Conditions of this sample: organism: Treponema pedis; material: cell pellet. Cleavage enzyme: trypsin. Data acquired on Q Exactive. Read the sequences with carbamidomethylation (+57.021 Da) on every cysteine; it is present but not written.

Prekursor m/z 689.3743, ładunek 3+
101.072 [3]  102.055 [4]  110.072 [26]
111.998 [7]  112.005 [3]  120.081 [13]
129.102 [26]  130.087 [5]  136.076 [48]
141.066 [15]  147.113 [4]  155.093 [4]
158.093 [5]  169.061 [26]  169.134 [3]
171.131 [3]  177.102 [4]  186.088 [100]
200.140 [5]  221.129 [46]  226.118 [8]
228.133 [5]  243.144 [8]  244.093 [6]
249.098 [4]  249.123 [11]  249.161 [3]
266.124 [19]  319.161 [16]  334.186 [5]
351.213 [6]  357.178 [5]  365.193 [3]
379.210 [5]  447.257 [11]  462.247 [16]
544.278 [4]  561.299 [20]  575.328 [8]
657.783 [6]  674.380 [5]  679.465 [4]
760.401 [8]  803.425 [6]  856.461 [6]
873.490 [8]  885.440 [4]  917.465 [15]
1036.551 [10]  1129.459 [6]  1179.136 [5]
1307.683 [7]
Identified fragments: 147.113: y(1), 319.161: y(3), 447.257: y(4), 561.299: y(5), 674.380: y(6), 803.425: y(7), 917.465: y(8), 186.088: b(2), 760.401: b(7), 873.490: b(8), 1036.551: b(9), 575.328: b(10)++, 129.102: y(1)-H2O, 130.087: y(1)-NH3, 544.278: y(5)-NH3, 169.061: b(2)-NH3, 856.461: b(8)-NH3, 158.093: a(2), 200.140: int. NL-CO, 228.133: int. NL, 243.144: int. NK, 244.093: int. NE, 266.124: int. HQ, 334.186: int. PVH, 357.178: int. INE, 365.193: int. VHQ, 379.210: int. HQI, 462.247: int. PVHQ, 101.072: Q immonium, 102.055: E immonium, 110.072: H immonium, 136.076: Y immonium
Proposed peptide: ANLPVHQIYINEINKGDK (secure)
Formula: C92H148N26O28 | Share of listed intensity explained: 73% | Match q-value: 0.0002 | Precursor neutral mass: 2065.101 Da